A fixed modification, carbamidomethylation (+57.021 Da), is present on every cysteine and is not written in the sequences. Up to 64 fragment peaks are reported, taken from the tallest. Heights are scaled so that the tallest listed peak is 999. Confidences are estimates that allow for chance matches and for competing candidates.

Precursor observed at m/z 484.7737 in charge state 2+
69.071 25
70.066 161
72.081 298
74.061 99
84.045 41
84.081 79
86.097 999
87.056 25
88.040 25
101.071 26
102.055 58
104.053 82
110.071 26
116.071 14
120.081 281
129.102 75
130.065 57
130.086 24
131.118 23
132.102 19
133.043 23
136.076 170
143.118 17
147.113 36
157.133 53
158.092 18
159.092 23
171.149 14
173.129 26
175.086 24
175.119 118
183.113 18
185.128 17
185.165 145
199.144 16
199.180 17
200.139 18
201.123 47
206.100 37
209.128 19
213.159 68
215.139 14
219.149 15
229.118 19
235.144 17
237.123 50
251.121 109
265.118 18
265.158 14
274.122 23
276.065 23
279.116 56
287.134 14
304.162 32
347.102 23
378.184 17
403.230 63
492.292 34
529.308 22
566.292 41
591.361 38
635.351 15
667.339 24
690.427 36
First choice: MFVVIFGR
Match probability: 35%
Runners-up: none of these (65%)
Measured neutral mass: 967.533 Da
Explained peaks: y1 (175.119), y4 (492.292), y5 (591.361), y6 (690.427), b2 (279.116), b3 (378.184), y1-NH3 (158.092), a2 (251.121), int(VV-CO) (171.149), int(VI-CO) (185.165), int(VV) (199.144), int(VI) (213.159), imm. V (72.081), imm. L/I (86.097), imm. M (104.053), imm. F (120.081)

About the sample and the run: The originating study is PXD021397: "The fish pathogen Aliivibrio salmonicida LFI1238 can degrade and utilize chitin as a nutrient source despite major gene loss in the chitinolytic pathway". Sample species: Aliivibrio salmonicida LFI1238. Sample conditions: strain: LFI1238; medium: minimal medium with 1% beta-chitin as sole carbon source; time: mid-exponential phase. Protease used: trypsin. Recorded with HCD fragmentation (instrument: Q Exactive).